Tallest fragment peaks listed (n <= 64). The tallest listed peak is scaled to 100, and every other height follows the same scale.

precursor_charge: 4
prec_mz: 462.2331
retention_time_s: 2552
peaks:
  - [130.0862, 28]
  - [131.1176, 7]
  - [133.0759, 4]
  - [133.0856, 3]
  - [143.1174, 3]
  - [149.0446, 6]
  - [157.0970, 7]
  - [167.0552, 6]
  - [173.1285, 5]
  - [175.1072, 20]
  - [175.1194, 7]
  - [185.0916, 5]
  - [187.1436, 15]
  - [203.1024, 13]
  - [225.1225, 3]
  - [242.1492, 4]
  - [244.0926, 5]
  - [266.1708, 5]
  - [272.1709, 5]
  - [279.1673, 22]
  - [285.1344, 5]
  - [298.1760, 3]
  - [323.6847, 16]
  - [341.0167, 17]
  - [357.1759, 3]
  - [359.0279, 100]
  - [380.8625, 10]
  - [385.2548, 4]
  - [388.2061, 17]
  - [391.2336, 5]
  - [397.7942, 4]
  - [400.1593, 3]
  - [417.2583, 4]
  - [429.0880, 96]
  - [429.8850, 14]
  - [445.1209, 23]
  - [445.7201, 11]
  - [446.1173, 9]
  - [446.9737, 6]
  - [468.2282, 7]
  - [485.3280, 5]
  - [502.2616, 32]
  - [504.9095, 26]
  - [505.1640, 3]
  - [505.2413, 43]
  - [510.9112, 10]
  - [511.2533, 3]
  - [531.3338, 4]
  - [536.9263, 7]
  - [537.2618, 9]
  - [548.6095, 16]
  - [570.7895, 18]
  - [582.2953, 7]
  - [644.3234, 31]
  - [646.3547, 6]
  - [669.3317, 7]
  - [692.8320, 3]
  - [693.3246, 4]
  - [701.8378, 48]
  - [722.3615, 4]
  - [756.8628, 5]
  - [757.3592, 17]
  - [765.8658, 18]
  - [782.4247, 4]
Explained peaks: 175.12 (y1); 531.33 (y4); 266.17 (y4^2); 646.35 (y5); 323.68 (y5^2); 388.21 (y6^2); 445.72 (y7^2); 502.26 (y8^2); 570.79 (y9^2); 380.86 (y9^3); 644.32 (y10^2); 429.89 (y10^3); 701.84 (y11^2); 468.23 (y11^3); 765.87 (y12^2); 510.91 (y12^3); 548.61 (y13^3); 582.30 (y14^3); 203.10 (b2); 692.83 (y11-18^2); 693.32 (y11-17^2); 756.86 (y12-18^2); 757.36 (y12-17^2); 185.09 (b2-18); 298.18 (b3-18); 175.11 (a2); 242.15 (int LQ); 244.09 (int QD); 285.13 (int FH); 357.18 (int LQD); 400.16 (int DFH)
Peptide candidates:
1. TTLQDFHLDEDRTVR - high, 99%
Modifications: none; Formula: C78H124N24O28; Monoisotopic mass: 1844.9017 Da; Backbone bonds with an ion: 12 of 14; Protein match: Pigment epithelium-derived factor (Serpinf1, P97298); Taxon: Mus musculus; Neutral mass: 1844.903 Da; Order not fixed by the main ion series: R12-V14

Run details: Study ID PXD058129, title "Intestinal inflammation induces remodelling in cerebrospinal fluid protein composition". Sample organism: Mus musculus. The sample: material: cerebrospinal fluid; extract: ENRICH-iST bead enrichment. Protein cleavage by trypsin. The instrument in this experiment was Q Exactive.